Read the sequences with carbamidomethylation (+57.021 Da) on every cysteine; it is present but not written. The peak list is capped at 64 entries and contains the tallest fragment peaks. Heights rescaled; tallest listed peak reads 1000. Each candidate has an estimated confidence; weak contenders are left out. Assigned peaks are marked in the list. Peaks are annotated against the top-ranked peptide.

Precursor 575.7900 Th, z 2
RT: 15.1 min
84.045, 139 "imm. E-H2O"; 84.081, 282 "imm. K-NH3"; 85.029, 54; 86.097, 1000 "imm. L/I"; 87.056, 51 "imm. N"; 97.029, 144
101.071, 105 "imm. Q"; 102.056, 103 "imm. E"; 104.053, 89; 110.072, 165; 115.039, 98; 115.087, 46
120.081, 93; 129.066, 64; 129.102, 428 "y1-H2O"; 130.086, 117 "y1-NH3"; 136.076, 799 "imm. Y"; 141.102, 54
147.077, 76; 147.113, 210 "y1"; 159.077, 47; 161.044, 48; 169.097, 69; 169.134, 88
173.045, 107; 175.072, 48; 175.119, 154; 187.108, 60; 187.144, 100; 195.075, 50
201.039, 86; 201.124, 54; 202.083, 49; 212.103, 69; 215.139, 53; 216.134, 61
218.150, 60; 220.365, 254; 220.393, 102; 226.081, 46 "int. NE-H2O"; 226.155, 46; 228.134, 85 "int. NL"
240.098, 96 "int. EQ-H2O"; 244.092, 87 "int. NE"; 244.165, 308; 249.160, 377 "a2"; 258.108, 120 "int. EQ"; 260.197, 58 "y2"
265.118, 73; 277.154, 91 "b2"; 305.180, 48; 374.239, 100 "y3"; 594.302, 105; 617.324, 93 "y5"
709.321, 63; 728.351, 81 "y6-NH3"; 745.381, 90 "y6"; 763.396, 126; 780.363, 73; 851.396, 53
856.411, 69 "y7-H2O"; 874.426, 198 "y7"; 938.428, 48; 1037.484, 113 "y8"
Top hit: IYEQNENLK
Est. probability: 0.99
Calculated monoisotopic mass: 1149.5666 Da; Cleavages seen: 7 of 8; From protein: Syntaxin, Qa-SNARE family (PF3D7_1326800, C0H5E1); Observed mass: 1149.565 Da; Stretches of unproven order: N5-E6

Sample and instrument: The specimen is from Plasmodium falciparum 3D7. Interaction partners of the Plasmodium falciparum RING-box protein Rbx1 were identified by Myc-Trap immunoprecipitation from parasites episomally expressing myc-tagged PfRbx1. Wild type D10 parasites processed the same way served as the control, with three experiments each. Digestion: trypsin. Tandem mass spectra were obtained on Q Exactive HF by means of HCD fragmentation.